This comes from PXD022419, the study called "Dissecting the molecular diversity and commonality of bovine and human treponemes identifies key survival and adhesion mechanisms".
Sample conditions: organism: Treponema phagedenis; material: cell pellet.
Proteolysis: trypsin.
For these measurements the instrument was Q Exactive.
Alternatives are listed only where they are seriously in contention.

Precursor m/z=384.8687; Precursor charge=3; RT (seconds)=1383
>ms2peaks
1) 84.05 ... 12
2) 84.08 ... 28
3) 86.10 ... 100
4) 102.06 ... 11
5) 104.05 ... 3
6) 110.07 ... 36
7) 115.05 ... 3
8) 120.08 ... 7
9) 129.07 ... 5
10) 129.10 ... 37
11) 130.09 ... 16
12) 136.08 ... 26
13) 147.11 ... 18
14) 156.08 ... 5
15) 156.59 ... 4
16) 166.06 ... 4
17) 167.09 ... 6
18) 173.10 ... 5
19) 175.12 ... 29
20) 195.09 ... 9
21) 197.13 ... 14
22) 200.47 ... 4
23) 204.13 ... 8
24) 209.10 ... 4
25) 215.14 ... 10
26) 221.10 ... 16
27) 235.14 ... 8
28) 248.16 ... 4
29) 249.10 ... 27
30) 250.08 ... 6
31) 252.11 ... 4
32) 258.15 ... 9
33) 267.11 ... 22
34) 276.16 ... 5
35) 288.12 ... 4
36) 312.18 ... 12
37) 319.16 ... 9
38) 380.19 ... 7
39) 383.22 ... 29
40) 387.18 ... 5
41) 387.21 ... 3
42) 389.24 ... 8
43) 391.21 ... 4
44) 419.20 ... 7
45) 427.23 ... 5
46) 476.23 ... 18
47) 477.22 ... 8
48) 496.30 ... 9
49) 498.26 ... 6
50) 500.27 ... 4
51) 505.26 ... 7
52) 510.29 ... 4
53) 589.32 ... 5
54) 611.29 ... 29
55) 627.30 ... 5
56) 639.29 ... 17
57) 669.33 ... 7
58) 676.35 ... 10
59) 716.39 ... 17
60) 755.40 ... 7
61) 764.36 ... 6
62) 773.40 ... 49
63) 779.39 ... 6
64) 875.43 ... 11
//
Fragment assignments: 147.11 = y1 +K; 276.16 = y2 +E; 389.24 = y3 +I; 589.32 = y5 +AE; 676.35 = y6 +S; 773.40 = y7 +P; 387.21 = y7²⁺; 380.19 = b3 +IEH; 764.36 = b7; 129.10 = y1-H2O; 130.09 = y1-NH3; 258.15 = y2-H2O; 500.27 = y4-H2O; 755.40 = y7-H2O; 215.14 = a2; 288.12 = int. SAE; 498.26 = int. PSAEI; 627.30 = int. PSAEIE; 84.05 = E-H2O immonium; 84.08 = K-NH3 immonium; 86.10 = L/I immonium; 102.06 = E immonium; 110.07 = H immonium
Best candidate: IEHPSAEIEK
Chance of being right: 99%
PTMs: none
Elemental formula: C50H81N13O18
Monoisotopic mass: 1151.5823 Da
Matched intensity: 48%
Backbone bonds with an ion: 6 of 9
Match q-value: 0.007
Stretches of unproven order: I1-H3, A6-E7